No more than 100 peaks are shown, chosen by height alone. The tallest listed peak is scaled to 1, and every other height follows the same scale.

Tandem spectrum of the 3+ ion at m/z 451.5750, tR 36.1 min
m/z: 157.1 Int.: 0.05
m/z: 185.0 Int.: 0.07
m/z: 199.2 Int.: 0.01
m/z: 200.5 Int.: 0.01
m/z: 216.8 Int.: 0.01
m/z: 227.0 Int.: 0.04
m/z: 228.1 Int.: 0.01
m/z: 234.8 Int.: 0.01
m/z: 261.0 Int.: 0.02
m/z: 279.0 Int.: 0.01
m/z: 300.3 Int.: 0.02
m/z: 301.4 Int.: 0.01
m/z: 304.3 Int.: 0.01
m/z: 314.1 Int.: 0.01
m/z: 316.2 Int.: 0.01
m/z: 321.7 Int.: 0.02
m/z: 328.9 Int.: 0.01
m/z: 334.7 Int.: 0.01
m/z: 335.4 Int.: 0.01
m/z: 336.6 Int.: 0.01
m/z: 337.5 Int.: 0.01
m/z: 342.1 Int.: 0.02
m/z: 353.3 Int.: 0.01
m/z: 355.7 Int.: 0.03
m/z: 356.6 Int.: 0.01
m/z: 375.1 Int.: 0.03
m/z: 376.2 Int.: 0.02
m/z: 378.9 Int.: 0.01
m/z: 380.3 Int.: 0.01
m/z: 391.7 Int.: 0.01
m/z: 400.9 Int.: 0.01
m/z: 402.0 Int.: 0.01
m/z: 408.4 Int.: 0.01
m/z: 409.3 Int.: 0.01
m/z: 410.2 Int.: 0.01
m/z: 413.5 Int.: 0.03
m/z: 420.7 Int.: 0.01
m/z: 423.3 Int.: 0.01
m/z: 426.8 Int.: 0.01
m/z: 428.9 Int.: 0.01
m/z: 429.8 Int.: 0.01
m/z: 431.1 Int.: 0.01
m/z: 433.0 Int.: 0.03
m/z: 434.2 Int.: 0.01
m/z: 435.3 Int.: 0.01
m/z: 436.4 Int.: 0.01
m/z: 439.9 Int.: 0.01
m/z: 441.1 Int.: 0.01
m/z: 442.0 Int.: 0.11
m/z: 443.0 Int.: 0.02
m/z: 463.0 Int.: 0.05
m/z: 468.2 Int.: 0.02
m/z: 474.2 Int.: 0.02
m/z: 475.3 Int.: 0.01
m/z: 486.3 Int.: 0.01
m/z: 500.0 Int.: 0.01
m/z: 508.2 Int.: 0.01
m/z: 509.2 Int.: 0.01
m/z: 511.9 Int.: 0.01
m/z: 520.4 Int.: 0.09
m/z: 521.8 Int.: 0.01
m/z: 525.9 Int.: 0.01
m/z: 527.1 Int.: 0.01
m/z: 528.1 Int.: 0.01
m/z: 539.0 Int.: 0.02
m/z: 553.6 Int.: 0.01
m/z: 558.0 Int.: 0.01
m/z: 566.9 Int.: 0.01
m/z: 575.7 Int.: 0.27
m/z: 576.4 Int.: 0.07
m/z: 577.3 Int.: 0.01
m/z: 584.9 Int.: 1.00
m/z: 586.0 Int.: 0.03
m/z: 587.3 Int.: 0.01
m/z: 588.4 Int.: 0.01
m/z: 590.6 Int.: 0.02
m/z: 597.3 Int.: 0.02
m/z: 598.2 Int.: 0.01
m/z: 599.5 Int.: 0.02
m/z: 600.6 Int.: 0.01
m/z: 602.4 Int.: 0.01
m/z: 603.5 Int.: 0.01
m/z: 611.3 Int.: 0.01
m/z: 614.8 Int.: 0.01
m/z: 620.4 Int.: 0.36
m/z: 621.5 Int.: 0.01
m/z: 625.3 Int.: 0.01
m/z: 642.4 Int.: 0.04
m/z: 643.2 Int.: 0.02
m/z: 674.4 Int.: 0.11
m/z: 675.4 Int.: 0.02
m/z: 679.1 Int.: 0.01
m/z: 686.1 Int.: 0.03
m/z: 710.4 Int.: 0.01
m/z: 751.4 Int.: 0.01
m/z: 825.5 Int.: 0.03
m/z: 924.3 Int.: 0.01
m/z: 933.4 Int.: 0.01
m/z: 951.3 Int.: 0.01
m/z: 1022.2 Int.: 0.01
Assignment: LAEDVDLEHIAK (near certain, 99%)
Mass error: +3.6 ppm; Intensity explained: 61%; Bond coverage: 7 of 11; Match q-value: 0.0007; Source protein: Os03g0151800 protein (Os03g0151800, A0A8J8Y500); Position in protein: 396-407; Species: Oryza sativa; Residues the ladder does not order: E8-K12
Peak annotations: y10²⁺ = 584.9 | y11²⁺ = 620.4 | y10-H2O²⁺ = 575.7 | y9²⁺ = 520.4 | b2 = 185.0 | y8²⁺ = 463.0 | a2 = 157.1 | y6²⁺ = 355.7 | y7 = 825.5 | y7²⁺ = 413.5 | y5 = 597.3 | y5 iso1 = 598.2

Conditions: The sample derives from Oryza sativa. Shotgun proteogenomics of undifferentiated cultured rice cells to build a proteome database that maps peptides to the rice genome and finds novel gene features. Tryptic digests were analysed unfractionated or after strong cation exchange or isoelectric focusing fractionation. Recorded for this sample: material: undifferentiated cultured cells; extract: tryptic digest; fraction: SCX flow-through. Enzyme used for proteolysis: trypsin. Mass spectrometer: LTQ Orbitrap. Fragmentation method: CID. MS2 resolution: low (0.5 m/z tolerance).